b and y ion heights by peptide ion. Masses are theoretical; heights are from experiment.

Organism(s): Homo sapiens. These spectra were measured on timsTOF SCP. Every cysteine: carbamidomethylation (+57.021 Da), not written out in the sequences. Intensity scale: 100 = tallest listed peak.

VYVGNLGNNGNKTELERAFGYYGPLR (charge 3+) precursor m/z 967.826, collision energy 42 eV
```
263.139 41 [b2]
362.207 55 [b3]
385.256 65 [y3]
442.277 35 [y4]
533.272 50 [b5]
646.356 33 [b6]
721.383 20 [y12²⁺]
817.420 35 [b8]
825.425 9 [y7]
836.428 93 [y14²⁺]
965.492 100 [b18²⁺]
1043.531 62 [y9]
1128.561 61 [y20²⁺]
```

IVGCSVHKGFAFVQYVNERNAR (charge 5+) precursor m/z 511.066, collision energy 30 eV
```
258.654 62 [y4²⁺]
360.199 54 [y3]
380.196 14 [y6²⁺]
429.731 53 [y7²⁺]
511.262 100 [y8²⁺]
575.292 87 [y9²⁺]
616.312 42 [b6]
624.826 69 [y10²⁺]
645.343 32 [y5]
652.334 26 [b12²⁺]
698.360 31 [y11²⁺]
733.879 74 [y12²⁺]
753.371 44 [b7]
759.386 24 [y6]
765.898 37 [b14²⁺]
807.413 27 [y13²⁺]
835.924 34 [y14²⁺]
847.430 21 [b15²⁺]
858.454 28 [y7]
```

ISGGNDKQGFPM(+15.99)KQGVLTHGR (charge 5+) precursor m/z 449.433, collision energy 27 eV
```
232.140 100 [y2]
369.199 56 [y3]
434.243 9 [y8²⁺]
470.247 50 [y4]
498.291 49 [y9²⁺]
583.331 33 [y5]
682.399 69 [y6]
739.421 20 [y7]
867.480 73 [y8]
995.574 50 [y9]
```